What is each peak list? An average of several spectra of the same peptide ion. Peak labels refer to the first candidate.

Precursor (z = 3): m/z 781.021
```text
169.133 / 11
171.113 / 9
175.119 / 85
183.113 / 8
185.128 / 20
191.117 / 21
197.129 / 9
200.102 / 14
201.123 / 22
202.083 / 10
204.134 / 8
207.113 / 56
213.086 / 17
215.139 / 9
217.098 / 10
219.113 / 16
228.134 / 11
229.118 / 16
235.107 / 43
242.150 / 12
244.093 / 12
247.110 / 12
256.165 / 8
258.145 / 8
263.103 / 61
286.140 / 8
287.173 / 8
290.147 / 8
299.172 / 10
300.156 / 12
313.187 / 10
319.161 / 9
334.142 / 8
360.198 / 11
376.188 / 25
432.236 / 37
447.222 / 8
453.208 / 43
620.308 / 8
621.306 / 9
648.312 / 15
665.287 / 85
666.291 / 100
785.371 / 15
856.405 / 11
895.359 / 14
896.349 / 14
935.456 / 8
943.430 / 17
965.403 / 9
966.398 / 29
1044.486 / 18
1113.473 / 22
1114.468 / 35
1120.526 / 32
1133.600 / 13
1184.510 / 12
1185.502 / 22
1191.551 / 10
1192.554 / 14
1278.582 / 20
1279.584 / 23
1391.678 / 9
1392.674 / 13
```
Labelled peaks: 175.12: y1, 207.11: a2, 235.11: b2, 432.24: y3, 1279.58: y11 13C, 1278.58: y11, 1044.49: y9, 943.43: y8, 785.37: y6, 648.31: y5, 1192.55: y10 13C, 1392.67: y12 13C, 244.09: AGD internal, 228.13: GGL internal, 856.41: y7, 217.10: b2-H2O, 202.08: SGG internal, 1191.55: y10, 1391.68: y12
Sequence: YAGDGGN(+0.98)SGGLLSFTSAHTDAWR
Posterior probability: 99%
Chemical formula: C101H145N29O36; Intensity explained: 33%; Order taken from the database: Y1-A2, G3-L11, T19-D20, A21-W22

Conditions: The sample originates from Escherichia coli. Acquired with HCD fragmentation.